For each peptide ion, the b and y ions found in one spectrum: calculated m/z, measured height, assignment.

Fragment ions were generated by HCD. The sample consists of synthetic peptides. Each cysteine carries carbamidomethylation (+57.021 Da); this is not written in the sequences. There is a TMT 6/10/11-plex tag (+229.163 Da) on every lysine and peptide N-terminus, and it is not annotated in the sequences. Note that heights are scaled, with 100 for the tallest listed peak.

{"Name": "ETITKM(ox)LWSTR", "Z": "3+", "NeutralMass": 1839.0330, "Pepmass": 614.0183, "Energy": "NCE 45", "mz_values": [175.119, 276.167, 359.213, 363.199, 460.260, 516.329, 549.278, 573.345, 589.846, 646.388, 662.362, 674.392], "intensity_values": [100, 21, 64, 18, 63, 58, 19, 38, 6, 6, 21, 26], "ann": ["y1", "y2", "b1", "y3", "b2", "b5²⁺", "y4", "b3", "b6²⁺", "b7²⁺", "y5", "b4"]}

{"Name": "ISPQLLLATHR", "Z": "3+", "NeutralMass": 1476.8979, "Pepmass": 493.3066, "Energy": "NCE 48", "mz_values": [156.593, 175.119, 312.178, 343.254, 413.226, 430.286, 484.263, 527.339, 597.347, 655.398, 710.431, 768.482, 823.515], "intensity_values": [1, 34, 8, 39, 8, 100, 24, 3, 24, 52, 8, 7, 3], "ann": ["y2²⁺", "y1", "y2", "b1", "y3", "b2", "y4", "b3", "y5", "b4", "y6", "b5", "y7"]}

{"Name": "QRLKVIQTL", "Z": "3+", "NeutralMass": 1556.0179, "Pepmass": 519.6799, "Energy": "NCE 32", "mz_values": [132.102, 233.150, 257.669, 358.229, 361.208, 492.840, 542.374, 598.916, 600.406, 662.945, 713.469, 1043.703], "intensity_values": [53, 100, 27, 10, 16, 12, 33, 55, 12, 94, 22, 4], "ann": ["y1", "y2", "b2²⁺", "b1", "y3", "b4²⁺", "b5²⁺", "b6²⁺", "y8²⁺", "b7²⁺", "b8²⁺", "y7"]}

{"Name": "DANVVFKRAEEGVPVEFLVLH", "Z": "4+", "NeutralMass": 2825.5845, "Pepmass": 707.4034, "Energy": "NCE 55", "mz_values": [156.077, 269.161, 345.197, 416.234, 530.277, 573.326, 592.333, 616.874, 625.356, 629.346, 728.414, 794.964, 859.486, 875.482, 887.996], "intensity_values": [100, 9, 16, 5, 15, 4, 8, 2, 2, 8, 5, 2, 3, 2, 5], "ann": ["y1", "y2", "b1", "b2", "b3", "b11³⁺", "b12³⁺", "b7²⁺", "b13³⁺", "b4", "b5", "b10²⁺", "b11²⁺", "b6", "b12²⁺"]}

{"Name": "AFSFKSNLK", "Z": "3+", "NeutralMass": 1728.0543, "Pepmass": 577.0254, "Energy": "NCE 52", "mz_values": [301.207, 376.276, 448.276, 489.360, 520.321, 535.308, 563.837, 603.403, 620.858, 682.376, 690.435], "intensity_values": [100, 47, 43, 17, 4, 47, 3, 11, 4, 14, 20], "ann": ["b1", "y1", "b2", "y2", "b5²⁺", "b3", "b6²⁺", "y3", "b7²⁺", "b4", "y4"]}

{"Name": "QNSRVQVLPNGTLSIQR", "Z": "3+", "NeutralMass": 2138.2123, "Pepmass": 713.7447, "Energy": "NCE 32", "mz_values": [175.119, 303.178, 358.229, 359.216, 407.740, 416.262, 471.770, 472.272, 493.275, 503.294, 521.304, 559.304, 577.846, 599.351, 616.378, 626.372, 683.394, 711.904, 712.915, 715.405, 717.425, 762.428, 774.447, 818.970, 834.481, 862.486, 888.490, 942.532, 985.543, 1041.600, 1098.627, 1154.684, 1197.695, 1325.754, 1424.822], "intensity_values": [100, 10, 14, 14, 2, 10, 33, 24, 7, 17, 29, 7, 36, 5, 12, 12, 10, 12, 5, 7, 5, 24, 14, 12, 5, 12, 19, 12, 76, 10, 19, 10, 5, 5, 5], "ann": ["y1", "y2", "b1", "y6²⁺", "b5²⁺", "y3", "b6²⁺", "b2", "y9²⁺", "y4", "b7²⁺", "b3", "b8²⁺", "y11²⁺", "y5", "b9²⁺", "b10²⁺", "b11²⁺", "y13²⁺", "b4", "y6", "b12²⁺", "y7", "b13²⁺", "y15²⁺", "b14²⁺", "y8", "b6", "y9", "b7", "y10", "b8", "y11", "y12", "y13"]}